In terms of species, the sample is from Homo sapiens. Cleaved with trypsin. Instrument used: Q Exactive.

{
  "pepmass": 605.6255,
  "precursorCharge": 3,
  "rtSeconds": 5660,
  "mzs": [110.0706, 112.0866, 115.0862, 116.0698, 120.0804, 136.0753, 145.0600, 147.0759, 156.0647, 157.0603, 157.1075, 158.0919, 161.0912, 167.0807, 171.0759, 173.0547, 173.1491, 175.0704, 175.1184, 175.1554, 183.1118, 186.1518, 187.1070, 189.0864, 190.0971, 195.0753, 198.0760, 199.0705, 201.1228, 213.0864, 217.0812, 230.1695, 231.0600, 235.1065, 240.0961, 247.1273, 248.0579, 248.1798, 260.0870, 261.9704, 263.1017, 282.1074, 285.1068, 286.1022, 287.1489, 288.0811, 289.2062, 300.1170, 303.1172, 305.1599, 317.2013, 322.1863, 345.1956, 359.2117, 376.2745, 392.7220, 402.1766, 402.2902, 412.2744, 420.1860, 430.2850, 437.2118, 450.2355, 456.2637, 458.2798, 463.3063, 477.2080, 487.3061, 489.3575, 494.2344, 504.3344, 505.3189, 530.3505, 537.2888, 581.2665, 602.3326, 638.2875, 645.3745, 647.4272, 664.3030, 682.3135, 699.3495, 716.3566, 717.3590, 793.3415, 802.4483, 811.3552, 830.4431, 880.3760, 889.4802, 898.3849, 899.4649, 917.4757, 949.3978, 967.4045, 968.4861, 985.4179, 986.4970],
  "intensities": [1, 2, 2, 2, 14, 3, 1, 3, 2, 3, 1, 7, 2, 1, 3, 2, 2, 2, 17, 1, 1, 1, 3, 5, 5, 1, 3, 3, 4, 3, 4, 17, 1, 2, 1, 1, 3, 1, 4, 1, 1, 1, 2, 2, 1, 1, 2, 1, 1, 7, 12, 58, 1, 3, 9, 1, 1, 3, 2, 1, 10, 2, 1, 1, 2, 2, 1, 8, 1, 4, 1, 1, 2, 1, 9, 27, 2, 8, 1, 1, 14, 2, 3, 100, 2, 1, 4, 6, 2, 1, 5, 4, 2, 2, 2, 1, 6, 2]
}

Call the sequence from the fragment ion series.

The 3+ precursor at m/z 605.6255 corresponds to a neutral mass of 1813.855 Da.

y ladder, read from the C-terminal end, beginning with water plus a proton (19.018):
y1 175.1184: +156.1006 = R
y2 322.1863: +147.0679 = F
y3 437.2118: +115.0255 = D
y4 494.2344: +57.0226 = G
y5 581.2665: +87.0321 = S
y6 682.3135: +101.0470 = T
y7 811.3552: +129.0417 = E
y8 898.3849: +87.0297 = S
y9 985.4179: +87.0330 = S
From the final y ion to the full peptide (MH+): 829.44 = a gap, left open

In the b series, reading runs from the N-terminus and begins at a proton (1.007):
b1 317.2013: +316.1940 = S with the terminal +229.16
b2 430.2850: +113.0837 = L/I
b3 487.3061: +57.0211 = G
b4 602.3326: +115.0265 = D
b5 717.3590: +115.0264 = D
b6 830.4431: +113.0841 = L/I
b7 917.4757: +87.0326 = S

The peptide matched here is (tmt)-SLGDDISSETSGDFR; its mass is calculated as 1813.853 Da. The mass differences alone cannot distinguish L from I.

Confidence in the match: secure
Fragment annotation:
ion	m/z
y1	175.1184
y2	322.1863
y3	437.2118
y4	494.2344
y5	581.2665
y6	682.3135
y7	811.3552
y8	898.3849
y9	985.4179
b1	317.2013
b2	430.2850
b3	487.3061
b4	602.3326
b5	717.3590
b6	830.4431
b7	917.4757
y1-H2O	157.1075
y1-NH3	158.0919
y2-NH3	305.1599
y3-NH3	420.1860
y4-NH3	477.2080
y6-H2O	664.3030
y7-H2O	793.3415
y8-H2O	880.3760
y9-H2O	967.4045
b2-H2O	412.2744
b5-H2O	699.3495
b7-H2O	899.4649
b8-H2O	986.4970
a1	289.2062
a2	402.2902
a6	802.4483
a7	889.4802
internal SG	145.0600
internal SS-CO	147.0759
internal SS-H2O	157.0603
internal TS-CO	161.0912
internal TS-H2O	171.0759
internal GD	173.0547
internal SS	175.0704
internal IS-H2O	183.1118
internal TS	189.0864
internal SE-H2O	199.0705
internal IS	201.1228
internal SE	217.0812
internal DD	231.0600
internal DF-CO	235.1065
internal SGD	260.0870
internal DF	263.1017
internal GDD	288.0811
immonium R-NH3	112.0866
immonium F	120.0804
whole tag	230.1695